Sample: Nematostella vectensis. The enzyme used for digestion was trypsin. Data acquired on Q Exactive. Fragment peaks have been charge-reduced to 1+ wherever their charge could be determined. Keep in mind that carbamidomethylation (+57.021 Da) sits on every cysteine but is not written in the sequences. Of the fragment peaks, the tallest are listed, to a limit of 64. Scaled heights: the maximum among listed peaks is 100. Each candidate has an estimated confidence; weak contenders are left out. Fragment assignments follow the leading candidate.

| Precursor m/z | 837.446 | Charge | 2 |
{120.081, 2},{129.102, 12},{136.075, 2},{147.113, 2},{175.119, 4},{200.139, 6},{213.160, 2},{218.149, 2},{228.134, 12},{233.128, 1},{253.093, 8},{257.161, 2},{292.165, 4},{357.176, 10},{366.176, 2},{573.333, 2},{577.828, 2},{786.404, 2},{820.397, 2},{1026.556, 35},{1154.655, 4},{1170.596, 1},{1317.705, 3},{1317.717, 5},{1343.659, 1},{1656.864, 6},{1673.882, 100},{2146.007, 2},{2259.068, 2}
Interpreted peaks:
m/z 136.075: imm. Y
m/z 175.119: y1
m/z 200.139: a2
m/z 228.134: b2
m/z 357.176: b3
m/z 573.333: y5
m/z 577.828: y10²⁺
m/z 1026.556: y9
m/z 1154.655: y10
m/z 1317.717: y11
m/z 1673.882: prec
Proposed sequence: NLEYKPENLGEVLR (0.90)
Modified residues: none
Formula: C74H120N20O24
Cleavages seen: 6 of 13
Source protein: Transmembrane 9 superfamily member (NEMVEDRAFT_v1g240907, A7RV70)
Residues: 78-91